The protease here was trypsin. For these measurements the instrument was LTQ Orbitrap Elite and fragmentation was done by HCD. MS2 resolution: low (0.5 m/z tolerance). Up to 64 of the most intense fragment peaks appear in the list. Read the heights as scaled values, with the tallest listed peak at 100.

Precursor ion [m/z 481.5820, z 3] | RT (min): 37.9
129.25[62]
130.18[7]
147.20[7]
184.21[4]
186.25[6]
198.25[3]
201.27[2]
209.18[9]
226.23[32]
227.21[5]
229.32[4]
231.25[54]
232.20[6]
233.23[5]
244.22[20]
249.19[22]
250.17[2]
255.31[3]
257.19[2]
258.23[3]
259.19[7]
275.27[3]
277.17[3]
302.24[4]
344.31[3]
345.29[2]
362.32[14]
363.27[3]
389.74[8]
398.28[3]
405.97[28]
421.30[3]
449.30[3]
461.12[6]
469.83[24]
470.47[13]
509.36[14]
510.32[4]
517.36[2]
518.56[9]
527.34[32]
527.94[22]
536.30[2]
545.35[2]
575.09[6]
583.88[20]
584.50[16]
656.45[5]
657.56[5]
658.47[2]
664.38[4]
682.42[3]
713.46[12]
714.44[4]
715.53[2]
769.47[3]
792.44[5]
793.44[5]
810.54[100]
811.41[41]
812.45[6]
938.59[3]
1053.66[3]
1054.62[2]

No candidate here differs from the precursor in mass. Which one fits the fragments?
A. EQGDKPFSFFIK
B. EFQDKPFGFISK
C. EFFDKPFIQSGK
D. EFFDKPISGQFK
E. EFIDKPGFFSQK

E. Matched b and y ions: 6 for A, 5 for B, 5 for C, 6 for D and 18 for E.

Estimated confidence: 0.99
Peak annotations:
m/z 129.25: y(1)-H2O
m/z 147.20: y(1)
m/z 249.19: a(2)
m/z 255.31: y(4)^2
m/z 258.23: y(2)-NH3
m/z 259.19: b(2)-H2O
m/z 275.27: y(2)
m/z 277.17: b(2)
m/z 344.31: y(3)-H2O
m/z 362.32: y(3)
m/z 363.27: y(3) isotope
m/z 405.97: y(7)^2
m/z 469.83: y(8)^2
m/z 509.36: y(4)
m/z 510.32: y(4) isotope
m/z 518.56: y(9)-H2O^2
m/z 527.34: y(9)^2
m/z 583.88: y(10)^2
m/z 656.45: y(5)
m/z 657.56: y(11)^2
m/z 713.46: y(6)
m/z 714.44: y(6) isotope
m/z 769.47: b(7)-H2O
m/z 792.44: y(7)-H2O
m/z 793.44: y(7)-NH3
m/z 810.54: y(7)
m/z 811.41: y(7) isotope
m/z 938.59: y(8)
m/z 1053.66: y(9)
m/z 1054.62: y(9) isotope